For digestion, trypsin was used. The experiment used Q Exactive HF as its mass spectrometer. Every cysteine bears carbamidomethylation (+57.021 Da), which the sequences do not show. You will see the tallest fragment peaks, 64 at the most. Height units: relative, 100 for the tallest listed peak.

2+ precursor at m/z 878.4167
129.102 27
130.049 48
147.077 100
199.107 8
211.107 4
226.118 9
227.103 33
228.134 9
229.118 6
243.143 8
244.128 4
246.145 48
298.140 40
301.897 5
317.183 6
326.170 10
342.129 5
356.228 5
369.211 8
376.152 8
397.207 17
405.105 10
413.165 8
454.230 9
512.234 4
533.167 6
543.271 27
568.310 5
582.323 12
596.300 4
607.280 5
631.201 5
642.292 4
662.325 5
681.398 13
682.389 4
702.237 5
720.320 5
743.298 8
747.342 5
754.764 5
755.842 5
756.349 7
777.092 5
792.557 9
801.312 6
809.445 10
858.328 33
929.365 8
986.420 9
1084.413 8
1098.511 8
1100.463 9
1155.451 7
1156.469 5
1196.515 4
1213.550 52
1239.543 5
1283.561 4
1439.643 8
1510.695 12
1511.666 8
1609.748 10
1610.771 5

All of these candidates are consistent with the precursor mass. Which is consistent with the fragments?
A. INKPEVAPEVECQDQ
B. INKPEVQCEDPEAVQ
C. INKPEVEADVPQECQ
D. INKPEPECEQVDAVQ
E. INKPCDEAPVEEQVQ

Choice B (INKPEVQCEDPEAVQ). b and y ions with a match: 6 for A, 17 for B, 6 for C, 11 for D and 7 for E.

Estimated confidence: confident, 99%
Peak assignments:
y1-NH3: 130.049
y1: 147.077
internal PE-CO: 199.107
b2-NH3: 211.107
internal PE: 227.103
b2: 228.134
y2-NH3: 229.118
internal NK: 243.143
y2: 246.145
internal PEA: 298.140
y3: 317.183
internal PEV: 326.170
internal EDP: 342.129
b3: 356.228
internal PEAV: 397.207
internal CED: 405.105
internal DPEA: 413.165
internal PEVQ: 454.230
internal QCED: 533.167
y5: 543.271
b5: 582.323
b10++: 607.280
b6: 681.398
b12++: 720.320
internal PEVQCE: 743.298
b13-NH3++: 747.342
b13++: 755.842
y13-NH3++: 756.349
b7: 809.445
y8-H2O: 929.365
b9: 1098.511
b10-NH3: 1196.515
b10: 1213.550
b12: 1439.643
b13: 1510.695
y13-NH3: 1511.666
b14: 1609.748